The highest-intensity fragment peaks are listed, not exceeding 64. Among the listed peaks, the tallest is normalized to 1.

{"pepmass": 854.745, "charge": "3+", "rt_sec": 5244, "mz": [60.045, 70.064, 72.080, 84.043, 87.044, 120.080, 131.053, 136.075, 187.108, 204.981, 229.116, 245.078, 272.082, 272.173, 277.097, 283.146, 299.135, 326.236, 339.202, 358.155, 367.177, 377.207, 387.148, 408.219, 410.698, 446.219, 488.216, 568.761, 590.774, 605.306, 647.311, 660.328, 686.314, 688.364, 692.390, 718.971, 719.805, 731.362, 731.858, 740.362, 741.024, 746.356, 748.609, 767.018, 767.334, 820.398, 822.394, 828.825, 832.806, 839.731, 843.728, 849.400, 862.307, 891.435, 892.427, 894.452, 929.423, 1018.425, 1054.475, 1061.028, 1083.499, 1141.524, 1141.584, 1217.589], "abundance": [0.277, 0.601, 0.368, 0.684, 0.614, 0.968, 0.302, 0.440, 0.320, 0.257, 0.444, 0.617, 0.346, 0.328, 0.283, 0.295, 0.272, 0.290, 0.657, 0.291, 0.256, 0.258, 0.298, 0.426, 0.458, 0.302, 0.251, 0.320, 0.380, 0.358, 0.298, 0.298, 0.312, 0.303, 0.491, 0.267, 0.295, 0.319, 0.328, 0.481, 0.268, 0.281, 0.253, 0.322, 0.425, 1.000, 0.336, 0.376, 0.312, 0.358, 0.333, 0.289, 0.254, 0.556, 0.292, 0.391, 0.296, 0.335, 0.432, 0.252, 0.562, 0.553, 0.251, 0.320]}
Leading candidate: ETGKEVEYFPLQSYASQVEAMR
Reliability: very likely
Monoisotopic mass: 2561.2108 Da
Explained intensity: 46%
Cleavages seen: 9 of 21
Residues whose order the peaks leave open: E1-F9, V18-R22
Fragment assignments:
60.045: imm. S
70.064: imm. P
72.080: imm. V
84.043: imm. E-H2O
120.080: imm. F
136.075: imm. Y
339.202: int PLQ
367.177: y6++
410.698: y7++
446.219: y8++
488.216: y4-H2O+
590.774: b10++
605.306: y5+
647.311: b11++
660.328: int PLQSYA
731.362: y13-H2O++
731.858: y13-NH3++
740.362: y13++
746.356: b13-NH3++
820.398: y7+
891.435: y8+
1054.475: y9+
1083.499: b9+
1141.524: y10+

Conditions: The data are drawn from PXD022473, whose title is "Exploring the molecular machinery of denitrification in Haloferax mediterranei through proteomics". The sample under study is from Haloferax mediterranei ATCC 33500. Sample details: strain: R-4 (ATCC 33500); material: membrane fraction (detergent micelles); genotype: wild type; treatment: anaerobic with 50 mM nitrate (denitrifying); time: 6 days anaerobic incubation; medium: 20% salt water with 0.5% yeast extract; extract: Triton X-100 solubilised membrane proteins; method: reversed-phase peptide LC, positive ESI QTOF, Auto MS/MS. Digested with trypsin. Peptide fragmentation: CID.